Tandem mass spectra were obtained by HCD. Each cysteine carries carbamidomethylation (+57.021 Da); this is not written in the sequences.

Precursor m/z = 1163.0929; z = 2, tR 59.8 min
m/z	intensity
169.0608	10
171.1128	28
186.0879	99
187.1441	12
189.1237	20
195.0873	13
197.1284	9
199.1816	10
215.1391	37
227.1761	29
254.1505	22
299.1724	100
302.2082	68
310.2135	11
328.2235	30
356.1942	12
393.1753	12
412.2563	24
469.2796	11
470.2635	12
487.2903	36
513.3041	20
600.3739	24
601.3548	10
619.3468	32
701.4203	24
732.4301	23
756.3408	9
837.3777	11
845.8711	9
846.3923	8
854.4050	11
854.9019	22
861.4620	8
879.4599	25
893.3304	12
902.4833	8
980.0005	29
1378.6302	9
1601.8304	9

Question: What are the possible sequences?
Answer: LLTYQLM[+15.9949]SSDNNDLTIGQLGL (99%)

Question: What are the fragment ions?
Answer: 299.1724: internal IGQ; 302.2082: y3; 487.2903: y5; 619.3468: b5; 328.2235: b3; 227.1761: b2; 171.1128: y2-H2O; 879.4599: b7; 412.2563: y4-H2O; 600.3739: y6; 701.4203: y7; 732.4301: b6; 189.1237: y2; 356.1942: internal GQLG; 470.2635: y5-NH3; 393.1753: internal TYQ; 310.2135: b3-H2O; 199.1816: a2; 1378.6302: b12-H2O; 861.4620: b7-H2O

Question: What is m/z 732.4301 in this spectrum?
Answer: For m/z 732.4301, the assignment is b6: the first 6 residues (LLTYQL), charge 1+.

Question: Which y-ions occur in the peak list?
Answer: y2, y3, y5, y6 and y7.

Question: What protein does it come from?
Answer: Cobalamin binding intrinsic factor (CBLIF, P27352), residues 74 to 94.

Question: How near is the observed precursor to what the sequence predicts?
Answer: The theoretical m/z is 1163.0858, which gives an error of +6.1 ppm.